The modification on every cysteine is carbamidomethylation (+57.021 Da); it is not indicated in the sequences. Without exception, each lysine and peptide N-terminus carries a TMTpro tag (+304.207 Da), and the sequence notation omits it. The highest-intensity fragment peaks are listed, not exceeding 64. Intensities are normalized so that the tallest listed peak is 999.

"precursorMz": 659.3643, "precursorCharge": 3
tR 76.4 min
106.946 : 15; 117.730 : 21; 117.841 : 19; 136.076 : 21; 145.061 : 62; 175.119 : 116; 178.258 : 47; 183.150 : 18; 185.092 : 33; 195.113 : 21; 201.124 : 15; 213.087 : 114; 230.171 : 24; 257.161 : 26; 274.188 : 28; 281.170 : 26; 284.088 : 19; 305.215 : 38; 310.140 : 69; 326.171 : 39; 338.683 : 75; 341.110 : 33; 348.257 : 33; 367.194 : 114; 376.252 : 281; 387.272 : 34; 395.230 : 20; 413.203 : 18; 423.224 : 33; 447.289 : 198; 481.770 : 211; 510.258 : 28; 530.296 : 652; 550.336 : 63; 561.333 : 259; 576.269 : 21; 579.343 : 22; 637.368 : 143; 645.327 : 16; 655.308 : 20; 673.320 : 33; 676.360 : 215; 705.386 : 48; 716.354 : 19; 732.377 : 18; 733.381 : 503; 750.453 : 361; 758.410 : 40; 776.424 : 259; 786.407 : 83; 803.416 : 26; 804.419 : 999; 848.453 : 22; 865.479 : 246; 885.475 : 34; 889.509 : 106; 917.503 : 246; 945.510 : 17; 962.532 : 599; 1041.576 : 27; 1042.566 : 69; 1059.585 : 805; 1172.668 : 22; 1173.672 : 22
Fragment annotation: 175.12 [y1 +R] | 274.19 [y2 +V] | 387.27 [y3 +I] | 550.34 [y4 +Y] | 637.37 [y5 +S] | 750.45 [y6 +L] | 865.48 [y7 +D] | 962.53 [y8 +P] | 481.77 [y8++] | 1059.59 [y9 +P] | 530.30 [y9++] | 1172.67 [y10 +L] | 376.25 [b1 +A] | 447.29 [b2 +A] | 561.33 [b3 +N] | 676.36 [b4 +N[Deamidated]] | 733.38 [b5 +G] | 804.42 [b6 +A] | 917.50 [b7 +L] | 257.16 [y2-NH3] | 848.45 [y7-NH3] | 945.51 [y8-NH3] | 1041.58 [y9-H2O] | 1042.57 [y9-NH3] | 716.35 [b5-NH3] | 786.41 [b6-H2O] | 348.26 [a1] | 705.39 [a5] | 776.42 [a6] | 889.51 [a7] | 185.09 [int PD-CO] | 195.11 [int PP] | 201.12 [int LS] | 213.09 [int PD] | 310.14 [int PPD] | 326.17 [int PDL] | 413.20 [int PDLS] | 423.22 [int LPPD] | 510.26 [int PPDLS] | 576.27 [int PDLSY] | 673.32 [int PPDLSY] | 136.08 [imm. Y] | 305.22 [cleaved tag] | 1173.67 [y10 M+1]
Likeliest peptide: AANN[Deamidated]GALPPDLSYIVR
Confidence: firm
Modifications: deamidation on N4
Chemical formula: C82[13C]7H143N21[15N]2O27
Precursor mass error: +0.6 ppm
Backbone bonds with an ion: 15 of 15
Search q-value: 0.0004
From protein: Cytochrome c1, heme protein, mitochondrial (Cyc1, Q9D0M3)
Position in protein: 187-202
Measured neutral mass: 1975.071 Da
Residues whose order the peaks leave open: none

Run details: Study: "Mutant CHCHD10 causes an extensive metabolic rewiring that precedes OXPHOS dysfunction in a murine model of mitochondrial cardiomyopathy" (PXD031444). Sample source (organism): Mus musculus. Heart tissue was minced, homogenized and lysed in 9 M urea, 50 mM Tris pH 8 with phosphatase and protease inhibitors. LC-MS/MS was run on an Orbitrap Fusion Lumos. Recorded for this sample: material: heart. The enzyme used for digestion was trypsin. The instrument was Orbitrap Fusion Lumos, and the fragmentation method was HCD.